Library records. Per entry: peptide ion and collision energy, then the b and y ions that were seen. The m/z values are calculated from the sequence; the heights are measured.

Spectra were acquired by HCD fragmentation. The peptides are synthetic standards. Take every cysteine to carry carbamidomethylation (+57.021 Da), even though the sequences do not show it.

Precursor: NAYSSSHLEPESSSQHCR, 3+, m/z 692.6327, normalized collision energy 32
175.119 : 10 [y1]
186.087 : 54 [b2]
236.608 : 4 [y3(2+)]
335.150 : 15 [y2]
344.153 : 9 [y5(2+)]
349.151 : 29 [b3]
387.669 : 9 [y6(2+)]
431.185 : 21 [y7(2+)]
472.209 : 19 [y3]
495.707 : 4 [y8(2+)]
544.233 : 48 [y9(2+)]
600.267 : 12 [y4]
687.299 : 30 [y5]
733.826 : 20 [y12(2+)]
774.331 : 23 [y6]
777.342 : 15 [y13(2+)]
820.858 : 21 [y14(2+)]
860.390 : 6 [b8]
861.363 : 33 [y7]
864.374 : 80 [y15(2+)]
945.905 : 100 [y16(2+)]
981.424 : 13 [y17(2+)]
989.432 : 17 [b9]
990.406 : 16 [y8]
1087.458 : 99 [y9]
1216.501 : 30 [y10]
1329.585 : 16 [y11]

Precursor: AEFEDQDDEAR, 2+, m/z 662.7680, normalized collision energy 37
175.119 : 30 [y1]
201.087 : 90 [b2]
246.156 : 54 [y2]
303.130 : 4 [y5(2+)]
348.155 : 11 [b3]
375.199 : 52 [y3]
477.198 : 1 [b4]
490.226 : 52 [y4]
605.253 : 41 [y5]
733.311 : 65 [y6]
848.338 : 100 [y7]
977.381 : 56 [y8]
1124.449 : 41 [y9]

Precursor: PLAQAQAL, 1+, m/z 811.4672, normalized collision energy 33
132.102 : 4 [y1]
211.144 : 50 [b2]
282.181 : 73 [b3]
331.198 : 7 [y3]
410.240 : 100 [b4]
481.277 : 81 [b5]
530.293 : 4 [y5]
609.336 : 40 [b6]
680.373 : 28 [b7]

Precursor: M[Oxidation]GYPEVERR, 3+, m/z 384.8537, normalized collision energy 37
166.114 : 22 [y2(2+)]
175.119 : 56 [y1]
205.064 : 5 [b2]
230.635 : 2 [y3(2+)]
280.169 : 32 [y4(2+)]
331.220 : 12 [y2]
344.690 : 14 [y5(2+)]
368.127 : 2 [b3]
393.217 : 100 [y6(2+)]
460.263 : 5 [y3]
474.749 : 8 [y7(2+)]
503.259 : 5 [y8(2+)]
559.331 : 8 [y4]
688.374 : 6 [y5]
785.426 : 3 [y6]

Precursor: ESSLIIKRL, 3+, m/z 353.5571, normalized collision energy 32
132.102 : 3 [y1]
217.082 : 14 [b2]
265.195 : 6 [y4(2+)]
288.203 : 8 [y2]
304.114 : 4 [b3]
321.737 : 12 [y5(2+)]
378.279 : 5 [y6(2+)]
416.298 : 64 [y3]
421.795 : 5 [y7(2+)]
529.382 : 100 [y4]
642.466 : 68 [y5]
755.550 : 6 [y6]
842.582 : 3 [y7]

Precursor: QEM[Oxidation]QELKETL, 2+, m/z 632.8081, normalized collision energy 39
132.102 : 74 [y1]
233.150 : 72 [y2]
258.108 : 72 [b2]
362.192 : 3 [y3]
405.144 : 100 [b3]
490.287 : 57 [y4]
533.202 : 4 [b4]
603.371 : 18 [y5]
662.245 : 8 [b5]
732.414 : 7 [y6]
860.472 : 3 [y7]
1007.508 : 3 [y8]

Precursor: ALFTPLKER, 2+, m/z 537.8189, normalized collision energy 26
175.119 : 7 [y1]
185.128 : 27 [b2]
304.162 : 3 [y2]
321.700 : 17 [y5(2+)]
332.197 : 20 [b3]
372.224 : 21 [y6(2+)]
432.257 : 3 [y3]
433.245 : 20 [b4]
445.758 : 64 [y7(2+)]
502.300 : 18 [y8(2+)]
530.297 : 2 [b5]
545.341 : 3 [y4]
642.393 : 100 [y5]
743.441 : 39 [y6]
890.509 : 58 [y7]
900.519 : 5 [b8]

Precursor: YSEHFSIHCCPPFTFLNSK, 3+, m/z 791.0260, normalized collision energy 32
147.113 : 16 [y1]
234.145 : 38 [y2]
251.103 : 8 [b2]
348.188 : 35 [y3]
380.145 : 1 [b3]
461.272 : 19 [y4]
477.258 : 10 [y8(2+)]
501.227 : 27 [b8(2+)]
517.204 : 18 [b4]
525.785 : 58 [y9(2+)]
581.243 : 20 [b9(2+)]
605.800 : 2 [y10(2+)]
608.340 : 18 [y5]
661.258 : 26 [b10(2+)]
664.273 : 24 [b5]
685.815 : 3 [y11(2+)]
709.388 : 24 [y6]
709.784 : 7 [b11(2+)]
751.305 : 19 [b6]
754.345 : 15 [y12(2+)]
758.311 : 5 [b12(2+)]
810.887 : 2 [y13(2+)]
831.845 : 8 [b13(2+)]
854.403 : 6 [y14(2+)]
856.456 : 12 [y7]
864.389 : 24 [b7]
882.369 : 10 [b14(2+)]
927.937 : 11 [y15(2+)]
953.509 : 48 [y8]
955.903 : 4 [b15(2+)]
996.466 : 7 [y16(2+)]
1001.448 : 18 [b8]
1050.562 : 100 [y9]
1060.988 : 4 [y17(2+)]
1104.504 : 3 [y18(2+)]
1161.478 : 7 [b9]
1210.593 : 16 [y10]
1321.509 : 15 [b10]
1370.623 : 8 [y11]
1507.682 : 2 [y12]
1707.798 : 1 [y14]

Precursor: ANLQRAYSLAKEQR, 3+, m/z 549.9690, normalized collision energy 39
175.119 : 51 [y1]
186.087 : 59 [b2]
280.661 : 17 [y4(2+)]
292.169 : 6 [b5(2+)]
299.171 : 8 [b3]
303.178 : 100 [y2]
316.180 : 15 [y5(2+)]
327.688 : 1 [b6(2+)]
372.722 : 6 [y6(2+)]
416.238 : 5 [y7(2+)]
427.230 : 1 [b4]
432.220 : 63 [y3]
452.735 : 2 [b8(2+)]
497.769 : 1 [y8(2+)]
533.288 : 2 [y9(2+)]
560.315 : 70 [y4]
583.331 : 16 [b5]
611.339 : 11 [y10(2+)]
631.352 : 98 [y5]
654.368 : 17 [b6]
673.365 : 2 [b12(2+)]
675.368 : 32 [y11(2+)]
731.910 : 48 [y12(2+)]
737.394 : 6 [b13(2+)]
744.436 : 21 [y6]
788.931 : 26 [y13(2+)]
817.432 : 9 [b7]
831.468 : 28 [y7]
904.464 : 26 [b8]
994.532 : 6 [y8]
1017.548 : 8 [b9]
1065.569 : 6 [y9]
1088.585 : 4 [b10]

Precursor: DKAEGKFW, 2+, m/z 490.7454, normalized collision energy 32
205.097 : 100 [y1]
244.129 : 53 [b2]
315.166 : 56 [b3]
352.166 : 71 [y2]
433.232 : 48 [y7(2+)]
444.209 : 37 [b4]
480.261 : 20 [y3]
501.230 : 10 [b5]
537.282 : 40 [y4]
629.325 : 34 [b6]
666.325 : 31 [y5]
737.362 : 93 [y6]
776.394 : 27 [b7]

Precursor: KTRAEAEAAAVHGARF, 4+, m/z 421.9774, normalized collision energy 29
166.086 : 6 [y1]
293.669 : 2 [b5(2+)]
294.156 : 57 [y5(2+)]
322.187 : 1 [y2]
329.188 : 3 [b6(2+)]
343.690 : 9 [y6(2+)]
367.193 : 1 [y11(3+)]
379.209 : 9 [y7(2+)]
393.224 : 7 [y3]
393.709 : 4 [b7(2+)]
412.555 : 6 [b12(3+)]
414.727 : 15 [y8(2+)]
429.227 : 7 [b8(2+)]
450.246 : 81 [y4]
464.746 : 23 [b9(2+)]
485.920 : 7 [y14(3+)]
500.265 : 27 [b10(2+)]
507.274 : 5 [b15(3+)]
514.767 : 9 [y10(2+)]
519.602 : 100 [y15(3+)]
549.799 : 8 [b11(2+)]
550.286 : 10 [y11(2+)]
587.305 : 35 [y5]
657.368 : 2 [b6]
686.373 : 4 [y6]
757.410 : 3 [y7]
857.448 : 1 [b8]
928.485 : 2 [b9]
999.522 : 3 [b10]

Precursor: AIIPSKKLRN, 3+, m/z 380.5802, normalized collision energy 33
185.128 : 21 [b2]
289.162 : 1 [y2]
329.722 : 5 [y5(2+)]
373.238 : 14 [y6(2+)]
402.246 : 4 [y3]
421.764 : 100 [y7(2+)]
478.306 : 10 [y8(2+)]
530.341 : 27 [y4]
658.436 : 23 [y5]
745.468 : 68 [y6]
842.521 : 29 [y7]

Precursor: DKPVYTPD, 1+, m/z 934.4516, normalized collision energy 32
231.098 : 96 [y2]
244.129 : 31 [b2]
332.145 : 40 [y3]
341.182 : 11 [b3]
440.250 : 38 [b4]
603.314 : 43 [b5]
691.330 : 51 [y6]
704.361 : 100 [b6]
801.414 : 10 [b7]
819.425 : 11 [y7]